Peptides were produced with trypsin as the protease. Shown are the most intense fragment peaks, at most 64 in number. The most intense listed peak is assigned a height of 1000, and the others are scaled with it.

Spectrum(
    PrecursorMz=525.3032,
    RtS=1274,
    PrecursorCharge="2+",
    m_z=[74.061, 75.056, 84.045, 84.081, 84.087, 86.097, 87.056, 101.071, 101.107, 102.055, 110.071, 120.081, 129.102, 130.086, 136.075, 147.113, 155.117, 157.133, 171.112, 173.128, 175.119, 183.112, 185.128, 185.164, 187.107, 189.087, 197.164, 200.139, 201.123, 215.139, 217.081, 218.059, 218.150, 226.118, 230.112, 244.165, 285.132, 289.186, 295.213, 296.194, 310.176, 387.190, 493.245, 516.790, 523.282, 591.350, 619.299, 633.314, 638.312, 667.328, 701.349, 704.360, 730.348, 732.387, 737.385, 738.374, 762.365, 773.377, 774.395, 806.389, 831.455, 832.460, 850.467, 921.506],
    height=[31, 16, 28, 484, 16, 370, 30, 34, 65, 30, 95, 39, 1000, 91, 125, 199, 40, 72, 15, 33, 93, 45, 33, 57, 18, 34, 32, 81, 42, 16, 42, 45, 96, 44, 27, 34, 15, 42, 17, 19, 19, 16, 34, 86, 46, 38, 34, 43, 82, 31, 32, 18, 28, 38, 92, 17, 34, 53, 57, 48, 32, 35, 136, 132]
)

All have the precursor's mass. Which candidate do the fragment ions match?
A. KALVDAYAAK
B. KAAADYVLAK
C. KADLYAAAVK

A. Counting the matched b and y ions gives 10 for A, 6 for B and 4 for C.

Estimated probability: 99%
Peak labels: immonium K-NH3 84.081, immonium L/I 86.097, a1 101.107, y1-H2O 129.102, y1-NH3 130.086, immonium Y 136.075, y1 147.113, b2-NH3 183.112, b2 200.139, y2-NH3 201.123, y2 218.150, y3 289.186, b3-H2O 295.213, b3-NH3 296.194, p-NH3^2 516.790, y5 523.282, y6 638.312, y7 737.385, b8 832.460, y8 850.467, y9 921.506